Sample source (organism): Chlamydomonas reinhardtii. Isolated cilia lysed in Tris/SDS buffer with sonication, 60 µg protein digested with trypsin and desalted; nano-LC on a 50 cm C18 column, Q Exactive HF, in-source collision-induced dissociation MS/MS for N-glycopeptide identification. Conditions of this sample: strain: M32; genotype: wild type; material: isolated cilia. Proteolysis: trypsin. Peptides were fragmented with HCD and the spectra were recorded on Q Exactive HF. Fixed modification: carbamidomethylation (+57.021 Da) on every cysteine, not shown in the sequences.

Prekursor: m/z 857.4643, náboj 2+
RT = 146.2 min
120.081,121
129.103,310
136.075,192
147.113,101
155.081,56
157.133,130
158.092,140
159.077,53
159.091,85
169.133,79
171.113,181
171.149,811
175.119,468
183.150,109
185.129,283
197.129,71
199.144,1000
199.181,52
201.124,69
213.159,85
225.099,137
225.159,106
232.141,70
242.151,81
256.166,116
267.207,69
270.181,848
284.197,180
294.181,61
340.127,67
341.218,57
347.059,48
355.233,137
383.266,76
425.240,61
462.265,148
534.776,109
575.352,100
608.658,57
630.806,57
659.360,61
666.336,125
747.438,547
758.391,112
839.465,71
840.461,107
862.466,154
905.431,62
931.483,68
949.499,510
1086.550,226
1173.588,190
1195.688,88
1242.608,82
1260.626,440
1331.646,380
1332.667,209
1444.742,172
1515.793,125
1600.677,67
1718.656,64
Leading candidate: VVALASSHSDATLSSLR, probability 99%
PTMs: none | Calculated monoisotopic mass: 1712.9057 Da | Mass error: +4.9 ppm | Share of listed intensity explained: 76% | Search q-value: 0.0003 | Protein match: Flagellar radial spoke protein 2 (RSP2, Q6UBQ3) | Residues: 468-484 | Taxon: Chlamydomonas reinhardtii | Neutral mass: 1712.914 Da | Specificity: one end was not made by the enzyme
Identified fragments: 157.133 internal-AL-CO | 158.092 y1-NH3 | 159.077 internal-AS | 171.113 internal-VA | 171.149 a2 | 175.119 y1 | 185.129 internal-AL | 199.144 b2 | 201.124 internal-LS | 225.099 internal-SH | 256.166 internal-ALA | 270.181 b3 | 284.197 internal-VAL | 340.127 internal-HSD | 355.233 internal-VALA | 383.266 b4 | 462.265 y4 | 534.776 y10-H2O++ | 575.352 y5 | 630.806 y12++ | 666.336 y13++ | 747.438 y7 | 758.391 y15++ | 862.466 y8 | 931.483 y9-H2O | 949.499 y9 | 1086.550 y10 | 1173.588 y11 | 1242.608 y12-H2O | 1260.626 y12 | 1331.646 y13 | 1444.742 y14 | 1515.793 y15